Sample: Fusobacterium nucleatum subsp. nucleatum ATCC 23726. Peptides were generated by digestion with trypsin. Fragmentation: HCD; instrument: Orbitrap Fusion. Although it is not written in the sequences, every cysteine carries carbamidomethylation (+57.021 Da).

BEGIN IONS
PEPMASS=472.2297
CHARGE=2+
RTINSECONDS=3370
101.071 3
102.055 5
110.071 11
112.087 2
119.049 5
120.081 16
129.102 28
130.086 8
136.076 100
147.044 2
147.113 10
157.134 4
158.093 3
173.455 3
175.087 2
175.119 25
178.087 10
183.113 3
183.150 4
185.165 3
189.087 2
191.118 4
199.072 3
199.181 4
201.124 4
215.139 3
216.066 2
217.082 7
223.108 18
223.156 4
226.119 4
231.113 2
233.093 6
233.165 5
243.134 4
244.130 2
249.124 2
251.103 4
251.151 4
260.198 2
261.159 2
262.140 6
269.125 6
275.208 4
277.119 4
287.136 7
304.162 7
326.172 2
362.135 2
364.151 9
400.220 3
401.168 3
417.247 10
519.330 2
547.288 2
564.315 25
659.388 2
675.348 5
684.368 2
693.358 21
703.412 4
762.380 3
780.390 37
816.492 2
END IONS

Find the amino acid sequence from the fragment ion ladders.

Since the precursor at m/z 472.2297 has charge 2+, its neutral mass is 942.445 Da.

The y-ion series, read from the C-terminus, with a start of 19.018 (water plus a proton):
y1 175.119: +156.101 = R
y2 304.162: +129.043 = E
y3 417.247: +113.085 = L/I
y4 564.315: +147.068 = F
y5 693.358: +129.043 = E
y6 780.390: +87.032 = S
Last y -> MH+ (whole peptide): 163.06 = Y

For the matched peptide, YSEFIER, the calculated mass is 942.445 Da. The mass differences alone cannot distinguish L from I.

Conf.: 0.99
Peak labels: y1 (175.119) | y2 (304.162) | y3 (417.247) | y4 (564.315) | y5 (693.358) | y6 (780.390) | b2 (251.103) | y1-NH3 (158.093) | y2-NH3 (287.136) | y3-NH3 (400.220) | y4-NH3 (547.288) | y5-H2O (675.348) | y6-H2O (762.380) | b2-H2O (233.093) | b3-H2O (362.135) | a2 (223.108) | internal-SE-CO (189.087) | internal-SE-H2O (199.072) | internal-IE-CO (215.139) | internal-SE (217.082) | internal-FI-CO (233.165) | internal-IE (243.134) | internal-EF-CO (249.124) | internal-FI (261.159) | internal-EF (277.119) | internal-SEF (364.151) | imm(E) (102.055) | imm(R-NH3) (112.087) | imm(F) (120.081) | imm(Y) (136.076)